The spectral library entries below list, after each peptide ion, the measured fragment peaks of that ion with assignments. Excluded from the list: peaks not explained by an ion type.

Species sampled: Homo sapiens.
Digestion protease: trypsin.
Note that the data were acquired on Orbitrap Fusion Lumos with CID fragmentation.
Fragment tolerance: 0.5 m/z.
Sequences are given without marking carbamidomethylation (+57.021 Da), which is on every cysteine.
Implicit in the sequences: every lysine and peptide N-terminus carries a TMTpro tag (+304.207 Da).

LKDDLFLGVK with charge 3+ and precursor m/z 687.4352
451.32 34 y1
483.33 34 b3^2
532.24 20 y2-H2O
540.66 75 b4^2
550.21 9 y2
588.41 7 b5-H2O^2
607.35 46 y3
670.72 100 b6^2
681.47 14 p-H2O^3
720.35 25 y4
727.41 72 b7^2
755.92 30 b8^2
822.06 11 y9^2
980.49 26 y6
1063.51 19 b4-NH3
1095.51 12 y7
Estimated confidence: very high, 99%

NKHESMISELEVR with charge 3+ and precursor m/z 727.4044
274.13 35 y2
494.78 12 b3^2
516.37 15 y4
559.11 33 b4^2
668.23 32 b6^2
715.98 7 b7-H2O^2
759.34 9 b8-H2O^2
881.52 10 y12^2
954.07 100 b11^2
976.29 17 y8
1063.51 22 y9
Estimated confidence: very high, 99%

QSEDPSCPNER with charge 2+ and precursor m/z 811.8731
433.29 3 b1
515.11 4 y4
621.25 2 a3
649.29 4 b3
746.29 2 b4-H2O
764.25 76 b4
765.17 5 b4 iso1
802.96 11 p-H2O^2
842.21 2 y7-NH3
859.40 100 y7
974.34 3 y8
1108.28 4 b7
1190.38 3 y10
1448.56 2 b10
Estimated confidence: very high, 99%